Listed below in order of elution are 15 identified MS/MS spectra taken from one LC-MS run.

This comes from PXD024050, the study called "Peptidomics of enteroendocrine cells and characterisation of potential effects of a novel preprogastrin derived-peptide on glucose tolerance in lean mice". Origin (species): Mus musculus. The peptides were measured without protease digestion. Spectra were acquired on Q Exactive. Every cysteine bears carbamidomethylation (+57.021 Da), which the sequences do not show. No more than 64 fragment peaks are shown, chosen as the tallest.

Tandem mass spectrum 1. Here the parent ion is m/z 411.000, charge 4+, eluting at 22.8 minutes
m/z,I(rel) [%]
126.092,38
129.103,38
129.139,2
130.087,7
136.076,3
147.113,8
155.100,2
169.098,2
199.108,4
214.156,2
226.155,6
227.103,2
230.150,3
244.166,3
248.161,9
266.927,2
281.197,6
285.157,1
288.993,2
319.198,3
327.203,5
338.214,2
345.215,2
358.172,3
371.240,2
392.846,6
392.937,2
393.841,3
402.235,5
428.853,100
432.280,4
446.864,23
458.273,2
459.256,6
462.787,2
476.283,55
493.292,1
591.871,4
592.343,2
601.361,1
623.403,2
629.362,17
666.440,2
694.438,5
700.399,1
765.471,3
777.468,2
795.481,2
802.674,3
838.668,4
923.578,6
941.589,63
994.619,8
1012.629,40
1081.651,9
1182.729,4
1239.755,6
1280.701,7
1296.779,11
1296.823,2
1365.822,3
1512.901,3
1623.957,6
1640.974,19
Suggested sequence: KKDSIQAGVKRVSKP - 0.90
Protein's organism: Mus musculus
Peak identities: y2 +KP at 244.166, y9 at 941.589, y11 +IQ at 1182.729, y11(2+) at 591.871, y14 +KDS at 1512.901, b2(2+) +KK at 129.103, b4 +DS at 459.256, b6 +IQ at 700.399, y2-H2O at 226.155, y9-H2O at 923.578, y9-NH3(2+) at 462.787, prec at 1640.974

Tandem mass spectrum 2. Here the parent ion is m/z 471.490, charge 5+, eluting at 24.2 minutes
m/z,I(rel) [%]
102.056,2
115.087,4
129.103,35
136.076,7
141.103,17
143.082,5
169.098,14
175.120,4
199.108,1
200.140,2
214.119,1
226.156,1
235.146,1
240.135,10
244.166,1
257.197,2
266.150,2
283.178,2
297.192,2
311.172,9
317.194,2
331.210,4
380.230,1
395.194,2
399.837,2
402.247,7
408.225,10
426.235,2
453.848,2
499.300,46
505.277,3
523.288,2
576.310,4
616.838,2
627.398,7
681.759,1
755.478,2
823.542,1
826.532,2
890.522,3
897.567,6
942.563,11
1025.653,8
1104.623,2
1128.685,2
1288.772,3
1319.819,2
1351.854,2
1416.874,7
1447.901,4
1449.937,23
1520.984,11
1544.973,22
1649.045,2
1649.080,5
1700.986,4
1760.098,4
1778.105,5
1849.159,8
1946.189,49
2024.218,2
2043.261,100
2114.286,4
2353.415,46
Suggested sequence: PAAAPPAEKAPAKKKAAKKPAGVR - 0.99
Protein's organism: Mus musculus
Peak identities: y1 +R at 175.120, y3 +GV at 331.210, y4 +A at 402.247, y5 +P at 499.300, y6 +K at 627.398, y7 +K at 755.478, y8 +A at 826.532, y9 +A at 897.567, y10 +K at 1025.653, y14 at 1449.937, y15 +A at 1520.984, y16 +K at 1649.080, y17 +E at 1778.105, y18 +A at 1849.159, y19 +P at 1946.189, y20 +P at 2043.261, y20(3+) at 681.759, y21 +A at 2114.286, y23(2+) +AA at 1128.685, b2 +PA at 169.098, b3 +A at 240.135, b4 +A at 311.172, b5 +P at 408.225, b6 +P at 505.277, b7 +A at 576.310, y17-H2O at 1760.098, a2 at 141.103, a4 at 283.178, a5 at 380.230, prec at 2353.415, int AA-CO at 115.087, int AA at 143.082, int KA at 200.140, int AAA at 214.119, int KP at 226.156, int KK at 257.197, int APP at 266.150, int KAP at 297.192, int PPAE at 395.194, int PAEK at 426.235, int PPAEK at 523.288, immonium E at 102.056

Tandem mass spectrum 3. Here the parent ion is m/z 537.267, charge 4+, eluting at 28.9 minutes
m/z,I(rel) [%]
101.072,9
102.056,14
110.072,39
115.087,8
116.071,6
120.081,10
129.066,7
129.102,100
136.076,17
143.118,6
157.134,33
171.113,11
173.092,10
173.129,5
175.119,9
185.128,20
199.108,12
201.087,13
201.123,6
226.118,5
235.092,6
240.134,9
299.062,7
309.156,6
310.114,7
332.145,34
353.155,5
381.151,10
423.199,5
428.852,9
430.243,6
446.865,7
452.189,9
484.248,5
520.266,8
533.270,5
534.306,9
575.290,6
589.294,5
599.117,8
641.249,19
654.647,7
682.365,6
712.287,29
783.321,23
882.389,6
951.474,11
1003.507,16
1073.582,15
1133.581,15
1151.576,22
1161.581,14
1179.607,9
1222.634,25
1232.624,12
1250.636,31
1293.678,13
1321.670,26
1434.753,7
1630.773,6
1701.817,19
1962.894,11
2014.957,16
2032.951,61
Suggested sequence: LAEEEHKVKAEVAAGDHPTD - 0.90
Protein's organism: Mus musculus
Peak identities: y2 +TD at 235.092, y3 +P at 332.145, y6 +GDH at 641.249, y7 +A at 712.287, y8 +A at 783.321, y9 +V at 882.389, y18(3+) at 654.647, y19 +A at 2032.951, b2 +LA at 185.128, b12(2+) at 682.365, b13 +A at 1434.753, y19-H2O at 2014.957, a2 at 157.134, int GDH at 310.114, int AGDH at 381.151, immonium E at 102.056, immonium H at 110.072

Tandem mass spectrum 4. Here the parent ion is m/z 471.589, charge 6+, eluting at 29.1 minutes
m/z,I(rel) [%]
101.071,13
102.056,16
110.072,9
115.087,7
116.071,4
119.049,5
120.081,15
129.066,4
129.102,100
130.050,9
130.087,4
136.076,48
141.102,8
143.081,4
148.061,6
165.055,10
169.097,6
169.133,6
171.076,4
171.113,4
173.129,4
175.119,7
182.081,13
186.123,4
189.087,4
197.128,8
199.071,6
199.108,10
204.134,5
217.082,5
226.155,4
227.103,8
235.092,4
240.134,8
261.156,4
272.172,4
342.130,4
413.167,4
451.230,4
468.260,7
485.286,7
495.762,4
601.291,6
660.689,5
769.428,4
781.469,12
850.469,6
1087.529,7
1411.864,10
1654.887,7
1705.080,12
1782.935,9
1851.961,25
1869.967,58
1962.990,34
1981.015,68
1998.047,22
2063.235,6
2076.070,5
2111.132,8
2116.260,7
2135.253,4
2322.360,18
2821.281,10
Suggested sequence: LKQQSELQSQVRYKEEFEKNKGK - 0.90
Protein's organism: Mus musculus
Peak identities: y2 +GK at 204.134, y7 at 850.469, y13 at 1654.887, y14 +Q at 1782.935, y15 +S at 1869.967, y16 +Q at 1998.047, y17 +L at 2111.132, y1-H2O at 129.102, y1-NH3 at 130.087, y2-H2O at 186.123, y15-H2O at 1851.961, y16-NH3 at 1981.015, immonium Q at 101.071, immonium E at 102.056, immonium F at 120.081, immonium Y at 136.076

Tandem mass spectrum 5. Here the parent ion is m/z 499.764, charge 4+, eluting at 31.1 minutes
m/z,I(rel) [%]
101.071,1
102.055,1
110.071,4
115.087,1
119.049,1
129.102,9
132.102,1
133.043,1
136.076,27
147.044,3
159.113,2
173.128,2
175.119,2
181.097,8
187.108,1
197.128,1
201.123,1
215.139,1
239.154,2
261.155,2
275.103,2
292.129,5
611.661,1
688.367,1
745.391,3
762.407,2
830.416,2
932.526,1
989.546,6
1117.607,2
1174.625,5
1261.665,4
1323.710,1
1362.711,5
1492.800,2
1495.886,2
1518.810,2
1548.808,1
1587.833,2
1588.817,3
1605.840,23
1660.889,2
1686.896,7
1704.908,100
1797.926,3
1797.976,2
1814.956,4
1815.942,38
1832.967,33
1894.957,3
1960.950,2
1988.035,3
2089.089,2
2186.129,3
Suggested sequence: YQVSRTSGGAGGLGSLRSSR - 0.99
Protein's organism: Mus musculus
Peak identities: y1 +R at 175.119, y9 at 932.526, y10 +G at 989.546, y12 +GA at 1117.607, y13 +G at 1174.625, y14 +S at 1261.665, y15 +T at 1362.711, y16 +R at 1518.810, y17 +S at 1605.840, y18 +V at 1704.908, y19 +Q at 1832.967, y19(3+) at 611.661, b2 +YQ at 292.129, y6-NH3 at 688.367, y7-NH3 at 745.391, y17-H2O at 1587.833, y17-NH3 at 1588.817, y18-H2O at 1686.896, y19-H2O at 1814.956, y19-NH3 at 1815.942, b2-NH3 at 275.103, int VS-CO at 159.113, int SL-CO at 173.128, int VS at 187.108, int SL at 201.123, immonium Q at 101.071, immonium Y at 136.076

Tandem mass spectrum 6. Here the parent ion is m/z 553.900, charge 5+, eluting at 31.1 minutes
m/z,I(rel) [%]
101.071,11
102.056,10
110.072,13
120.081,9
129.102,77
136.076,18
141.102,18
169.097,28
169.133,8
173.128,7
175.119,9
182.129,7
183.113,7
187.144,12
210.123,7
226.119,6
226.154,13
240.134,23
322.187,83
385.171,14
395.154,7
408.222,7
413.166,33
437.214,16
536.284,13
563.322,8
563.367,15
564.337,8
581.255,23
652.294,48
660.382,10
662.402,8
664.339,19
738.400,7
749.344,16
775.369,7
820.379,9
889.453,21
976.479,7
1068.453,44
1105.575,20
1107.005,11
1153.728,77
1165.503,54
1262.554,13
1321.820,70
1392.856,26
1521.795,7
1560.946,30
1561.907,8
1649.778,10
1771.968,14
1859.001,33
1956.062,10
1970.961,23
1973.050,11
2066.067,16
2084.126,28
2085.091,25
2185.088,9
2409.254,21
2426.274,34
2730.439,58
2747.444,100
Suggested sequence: QVKPKTISEEERKVHSPQQVDFR - 0.90
Protein's organism: Mus musculus
Peak identities: y1 +R at 175.119, y2 +F at 322.187, y3 +D at 437.214, y4 +V at 536.284, y5 +Q at 664.339, y7 +PQ at 889.453, y8 +S at 976.479, y16 at 1970.961, y18 +TI at 2185.088, y6-NH3 at 775.369, b2-H2O at 210.123, b5-H2O at 563.367, b15-H2O at 1771.968, b16-H2O at 1859.001, b17-H2O at 1956.062, b18-H2O at 2084.126, b18-NH3 at 2085.091, b21-H2O at 2426.274, a1 at 101.071, immonium E at 102.056, immonium H at 110.072, immonium F at 120.081

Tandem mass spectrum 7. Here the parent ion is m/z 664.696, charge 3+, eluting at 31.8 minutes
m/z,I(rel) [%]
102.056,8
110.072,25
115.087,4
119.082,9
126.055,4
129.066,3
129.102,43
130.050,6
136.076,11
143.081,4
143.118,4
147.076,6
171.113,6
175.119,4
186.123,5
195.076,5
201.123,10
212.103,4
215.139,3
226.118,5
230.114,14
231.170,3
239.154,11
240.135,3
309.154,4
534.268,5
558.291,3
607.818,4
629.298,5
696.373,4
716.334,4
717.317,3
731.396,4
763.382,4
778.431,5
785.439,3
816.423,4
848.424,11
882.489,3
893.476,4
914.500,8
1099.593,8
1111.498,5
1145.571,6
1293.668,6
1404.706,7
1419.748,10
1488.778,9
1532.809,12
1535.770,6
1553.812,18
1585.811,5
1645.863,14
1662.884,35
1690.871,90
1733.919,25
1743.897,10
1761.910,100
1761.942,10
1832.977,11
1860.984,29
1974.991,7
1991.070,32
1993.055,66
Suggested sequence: TQKKAEVEGKDLPEHAVL - 0.99
Protein's organism: Mus musculus
Peak identities: y2 +VL at 231.170, y7 at 778.431, y8 +D at 893.476, b2 +TQ at 230.114, b7 at 785.439, b8 +E at 914.500, b10 +GK at 1099.593, b11(2+) +D at 607.818, b14 +LPE at 1553.812, b15 +H at 1690.871, b16 +A at 1761.910, b17 +V at 1860.984, y14-H2O at 1488.778, b2-H2O at 212.103, b16-H2O at 1743.897, a15 at 1662.884, a16 at 1733.919, a17 at 1832.977, int AV-CO at 143.118, int AV at 171.113, int GK at 186.123, int PEHAV at 534.268, immonium E at 102.056, immonium H at 110.072

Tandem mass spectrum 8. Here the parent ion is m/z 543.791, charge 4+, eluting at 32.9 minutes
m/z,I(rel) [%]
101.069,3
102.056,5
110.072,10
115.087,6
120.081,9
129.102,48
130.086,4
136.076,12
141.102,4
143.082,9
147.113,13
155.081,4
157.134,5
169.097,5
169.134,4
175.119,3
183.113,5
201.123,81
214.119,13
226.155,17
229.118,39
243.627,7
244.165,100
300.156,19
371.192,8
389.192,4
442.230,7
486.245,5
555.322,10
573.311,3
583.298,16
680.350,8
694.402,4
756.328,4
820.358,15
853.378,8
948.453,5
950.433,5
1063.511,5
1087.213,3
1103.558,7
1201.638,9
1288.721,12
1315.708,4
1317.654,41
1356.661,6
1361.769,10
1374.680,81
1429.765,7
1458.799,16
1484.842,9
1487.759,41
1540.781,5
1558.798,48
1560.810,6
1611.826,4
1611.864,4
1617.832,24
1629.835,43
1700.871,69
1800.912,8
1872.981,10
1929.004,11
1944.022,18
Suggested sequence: DLAAALGPGSKKPEGAGHVGDPK - 0.90
Peak identities: y1 +K at 147.113, y2 +P at 244.165, y11 at 1063.511, y16 at 1560.810, y17 +G at 1617.832, y20 +AAL at 1872.981, y21 +A at 1944.022, b2 +DL at 229.118, b3 +A at 300.156, b4 +A at 371.192, b5 +A at 442.230, y1-H2O at 129.102, y1-NH3 at 130.086, y2-H2O at 226.155, y10-H2O at 948.453, a2 at 201.123, int AAA at 214.119, immonium E at 102.056, immonium H at 110.072

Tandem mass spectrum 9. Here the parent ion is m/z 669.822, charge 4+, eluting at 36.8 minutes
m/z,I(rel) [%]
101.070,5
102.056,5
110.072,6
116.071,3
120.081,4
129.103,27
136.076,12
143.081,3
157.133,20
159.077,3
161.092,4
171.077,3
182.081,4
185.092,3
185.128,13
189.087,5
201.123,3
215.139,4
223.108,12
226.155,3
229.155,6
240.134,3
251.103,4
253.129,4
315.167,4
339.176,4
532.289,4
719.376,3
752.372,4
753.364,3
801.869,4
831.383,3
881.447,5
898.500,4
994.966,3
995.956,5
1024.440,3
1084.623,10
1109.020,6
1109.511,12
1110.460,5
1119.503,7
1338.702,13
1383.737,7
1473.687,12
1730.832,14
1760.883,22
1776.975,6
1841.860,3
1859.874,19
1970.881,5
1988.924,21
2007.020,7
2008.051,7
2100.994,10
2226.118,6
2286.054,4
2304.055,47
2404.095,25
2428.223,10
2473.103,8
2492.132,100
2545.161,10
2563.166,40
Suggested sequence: LASTSDIEEKENRESSSLRTSSSY - 0.90
Protein's organism: Mus musculus
Peak identities: y1 +Y at 182.081, y13 at 1473.687, y15 +KE at 1730.832, y16 +E at 1859.874, y17 +E at 1988.924, y17(2+) at 994.966, y19(2+) +DI at 1109.020, y20 +S at 2304.055, y22 +ST at 2492.132, y22(3+) at 831.383, y23 +A at 2563.166, b2 +LA at 185.128, y2-H2O at 251.103, y16-H2O at 1841.860, y17-H2O at 1970.881, y20-H2O at 2286.054, y23-H2O at 2545.161, a2 at 157.133, int AS at 159.077, int ST-CO at 161.092, int ST-H2O at 171.077, int ST at 189.087, int SL at 201.123, immonium E at 102.056, immonium Y at 136.076

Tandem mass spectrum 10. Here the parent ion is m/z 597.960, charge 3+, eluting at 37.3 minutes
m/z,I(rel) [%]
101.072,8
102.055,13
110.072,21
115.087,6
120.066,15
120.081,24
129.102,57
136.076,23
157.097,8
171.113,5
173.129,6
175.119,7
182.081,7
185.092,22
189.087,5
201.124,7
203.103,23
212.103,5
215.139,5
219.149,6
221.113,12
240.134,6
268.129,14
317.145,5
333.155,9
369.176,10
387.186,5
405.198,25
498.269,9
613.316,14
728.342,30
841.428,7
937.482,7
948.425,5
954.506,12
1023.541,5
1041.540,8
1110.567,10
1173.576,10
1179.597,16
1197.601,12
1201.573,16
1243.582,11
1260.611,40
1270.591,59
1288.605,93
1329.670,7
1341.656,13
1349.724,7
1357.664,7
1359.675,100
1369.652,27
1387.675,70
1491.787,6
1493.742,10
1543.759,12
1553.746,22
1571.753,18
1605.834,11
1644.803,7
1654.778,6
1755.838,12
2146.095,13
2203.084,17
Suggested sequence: GRRQDDLISCSVPSTT - 0.99
Protein's organism: Mus musculus
Peak identities: y1 +T at 120.066, y2 +T at 221.113, y4 +PS at 405.198, b5 at 613.316, b6 +D at 728.342, b7 +L at 841.428, b8 +I at 954.506, b9 +S at 1041.540, b10 +C at 1201.573, b11 +S at 1288.605, b12 +V at 1387.675, b14 +PS at 1571.753, y1-H2O at 102.055, y2-H2O at 203.103, y4-H2O at 387.186, b8-NH3 at 937.482, b9-H2O at 1023.541, b11-H2O at 1270.591, b12-H2O at 1369.652, b14-H2O at 1553.746, a10 at 1173.576, a11 at 1260.611, a12 at 1359.675, a14 at 1543.759, int PS-CO at 157.097, int IS-CO at 173.129, int PS at 185.092, int ST at 189.087, int IS at 201.124, immonium Q at 101.072

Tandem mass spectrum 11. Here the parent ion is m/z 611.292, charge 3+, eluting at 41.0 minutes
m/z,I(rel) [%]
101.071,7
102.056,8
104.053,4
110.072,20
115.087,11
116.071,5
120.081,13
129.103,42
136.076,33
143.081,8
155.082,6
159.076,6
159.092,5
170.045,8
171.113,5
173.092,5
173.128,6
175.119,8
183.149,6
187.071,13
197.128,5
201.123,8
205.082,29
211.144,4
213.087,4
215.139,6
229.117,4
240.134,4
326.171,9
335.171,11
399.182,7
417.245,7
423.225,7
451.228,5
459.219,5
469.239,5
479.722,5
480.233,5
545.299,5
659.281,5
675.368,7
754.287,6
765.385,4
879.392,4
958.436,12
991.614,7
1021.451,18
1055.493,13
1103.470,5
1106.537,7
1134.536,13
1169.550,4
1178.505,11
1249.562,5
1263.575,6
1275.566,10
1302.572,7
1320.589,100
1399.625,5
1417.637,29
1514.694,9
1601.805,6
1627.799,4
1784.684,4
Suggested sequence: AAGYPHATHDLEGPPLDA - 0.90
Protein's organism: Mus musculus
Peak identities: y2 +DA at 205.082, b2 +AA at 143.081, b10 at 1021.451, b11 +L at 1134.536, b12 +E at 1263.575, b13 +G at 1320.589, b14 +P at 1417.637, b15 +P at 1514.694, b16 +L at 1627.799, y2-H2O at 187.071, b13-H2O at 1302.572, b14-H2O at 1399.625, a2 at 115.087, a11 at 1106.537, int GP at 155.082, int AT at 173.092, int PL-CO at 183.149, int DL-CO at 201.123, int PL at 211.144, int DL at 229.117, int PLD at 326.171, int PPLD at 423.225, immonium E at 102.056, immonium H at 110.072, immonium Y at 136.076

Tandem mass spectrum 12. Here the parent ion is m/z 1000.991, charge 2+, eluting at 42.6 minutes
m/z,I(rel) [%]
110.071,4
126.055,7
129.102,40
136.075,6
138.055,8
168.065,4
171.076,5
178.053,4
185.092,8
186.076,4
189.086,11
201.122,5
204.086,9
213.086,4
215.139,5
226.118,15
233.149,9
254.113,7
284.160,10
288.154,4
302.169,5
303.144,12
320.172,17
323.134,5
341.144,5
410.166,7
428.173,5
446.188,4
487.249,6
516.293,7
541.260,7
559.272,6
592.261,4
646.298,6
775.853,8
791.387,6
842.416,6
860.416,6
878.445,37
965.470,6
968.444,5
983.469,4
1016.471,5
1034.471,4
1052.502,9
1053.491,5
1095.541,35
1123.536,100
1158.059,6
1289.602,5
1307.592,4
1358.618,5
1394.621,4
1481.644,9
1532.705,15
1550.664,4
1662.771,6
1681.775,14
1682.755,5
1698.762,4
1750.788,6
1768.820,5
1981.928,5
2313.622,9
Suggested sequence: YRPVSTSSSSAPSSSSLSTL - 0.90
Protein's organism: Mus musculus
Peak identities: y2 +TL at 233.149, b2 +YR at 320.172, b4 +PV at 516.293, b8 at 878.445, b9 +S at 965.470, b10 +S at 1052.502, b11 +A at 1123.536, b18 at 1768.820, y2-H2O at 215.139, y3-H2O at 302.169, b2-NH3 at 303.144, b8-H2O at 860.416, b13-H2O at 1289.602, b16-H2O(2+) at 775.853, a11 at 1095.541, int ST-H2O at 171.076, int PS at 185.092, int ST at 189.086, int SL at 201.122, int PVS at 284.160, int VST at 288.154, int PSSSS at 446.188, int PVSTSS at 559.272, immonium Y at 136.075

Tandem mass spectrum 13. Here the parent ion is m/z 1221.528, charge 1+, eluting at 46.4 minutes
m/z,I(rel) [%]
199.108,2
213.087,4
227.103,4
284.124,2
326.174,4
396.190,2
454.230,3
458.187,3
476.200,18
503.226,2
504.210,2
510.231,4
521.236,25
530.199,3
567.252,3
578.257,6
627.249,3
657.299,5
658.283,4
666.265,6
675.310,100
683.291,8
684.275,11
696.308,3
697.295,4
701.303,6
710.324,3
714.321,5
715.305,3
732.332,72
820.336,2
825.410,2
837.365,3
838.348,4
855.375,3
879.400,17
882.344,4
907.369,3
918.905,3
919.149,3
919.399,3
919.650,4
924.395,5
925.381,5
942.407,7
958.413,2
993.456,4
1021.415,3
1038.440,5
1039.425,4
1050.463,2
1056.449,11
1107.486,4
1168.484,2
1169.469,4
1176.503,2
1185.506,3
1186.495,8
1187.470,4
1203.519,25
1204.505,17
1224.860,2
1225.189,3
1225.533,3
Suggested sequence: GGGGNFGPGPGSNF - 0.99
Protein's organism: Mus musculus
Peak identities: y5 at 521.236, y6 +G at 578.257, y7 +P at 675.310, y8 +G at 732.332, y9 +F at 879.400, y11 +GN at 1050.463, y12 +G at 1107.486, b9 at 701.303, b11 +PG at 855.375, b12 +S at 942.407, b13 +N at 1056.449, y7-H2O at 657.299, y7-NH3 at 658.283, y8-H2O at 714.321, y8-NH3 at 715.305, b7-NH3 at 530.199, b8-NH3 at 627.249, b9-H2O at 683.291, b9-NH3 at 684.275, b11-H2O at 837.365, b11-NH3 at 838.348, b12-H2O at 924.395, b12-NH3 at 925.381, b13-H2O at 1038.440, b13-NH3 at 1039.425, prec-H2O at 1203.519, prec-NH3 at 1204.505, int PGPGS at 396.190, int PGPGSN at 510.231

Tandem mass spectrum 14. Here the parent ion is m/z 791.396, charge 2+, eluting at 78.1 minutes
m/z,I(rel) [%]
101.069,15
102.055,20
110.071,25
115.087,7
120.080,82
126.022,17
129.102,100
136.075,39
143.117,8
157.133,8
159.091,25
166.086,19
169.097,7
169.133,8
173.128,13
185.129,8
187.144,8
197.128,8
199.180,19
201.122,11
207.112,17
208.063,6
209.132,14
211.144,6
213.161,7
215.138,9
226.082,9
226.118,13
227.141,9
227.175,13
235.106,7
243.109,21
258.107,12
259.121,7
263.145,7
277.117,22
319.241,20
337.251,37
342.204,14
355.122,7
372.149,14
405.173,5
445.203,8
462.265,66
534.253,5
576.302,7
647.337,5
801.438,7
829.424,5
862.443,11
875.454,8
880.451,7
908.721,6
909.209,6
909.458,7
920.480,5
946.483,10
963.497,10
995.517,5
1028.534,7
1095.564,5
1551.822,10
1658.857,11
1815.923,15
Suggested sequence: LLDFSLADAVNQEF - 0.90
Protein's organism: Mus musculus
Peak identities: y1 +F at 166.086, b2 +LL at 227.175, b3 +D at 342.204, b5 +FS at 576.302, b8 +LAD at 875.454, b9 +A at 946.483, y2-H2O at 277.117, y3-H2O at 405.173, a2 at 199.180, int ADA at 258.107, int NQE at 372.149, immonium Q at 101.069, immonium E at 102.055, immonium F at 120.080

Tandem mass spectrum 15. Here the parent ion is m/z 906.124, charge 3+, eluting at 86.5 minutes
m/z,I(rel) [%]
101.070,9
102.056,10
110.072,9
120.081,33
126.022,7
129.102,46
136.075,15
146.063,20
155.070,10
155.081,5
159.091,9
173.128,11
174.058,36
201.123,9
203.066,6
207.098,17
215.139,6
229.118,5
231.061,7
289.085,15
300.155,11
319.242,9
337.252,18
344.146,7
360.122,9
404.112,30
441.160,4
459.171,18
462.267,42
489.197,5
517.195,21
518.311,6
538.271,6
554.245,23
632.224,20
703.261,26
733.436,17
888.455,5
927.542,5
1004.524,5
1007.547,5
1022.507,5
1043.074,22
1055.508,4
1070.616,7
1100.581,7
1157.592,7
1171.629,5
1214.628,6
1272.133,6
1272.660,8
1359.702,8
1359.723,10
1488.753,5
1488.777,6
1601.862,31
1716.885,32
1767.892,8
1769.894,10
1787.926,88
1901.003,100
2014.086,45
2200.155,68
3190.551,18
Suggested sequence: (+42.01)-MDDLDALLADLESTTSHISKRPVF - 0.99
Protein's organism: Mus musculus
Peak identities: y4 at 518.311, y6 +SK at 733.436, y9 +SHI at 1070.616, y12 +STT at 1359.723, y13 +E at 1488.777, y14 +L at 1601.862, y15 +D at 1716.885, y16 +A at 1787.926, y17 +L at 1901.003, y18 +L at 2014.086, y18(2+) at 1007.547, y19(2+) +A at 1043.074, y20 +D at 2200.155, y20(2+) at 1100.581, y22(2+) +DL at 1214.628, y23(2+) +D at 1272.133, b1 +(+42.01)-M at 174.058, b2 +D at 289.085, b3 +D at 404.112, b4 +L at 517.195, b5 +D at 632.224, b6 +A at 703.261, y16-H2O at 1769.894, a1 at 146.063, a4 at 489.197, int IS-CO at 173.128, int IS at 201.123, int DD-CO at 203.066, int DL at 229.118, int DD at 231.061, int LDA at 300.155, int DDL at 344.146, int DDLD at 459.171, immonium E at 102.056, immonium H at 110.072, immonium F at 120.081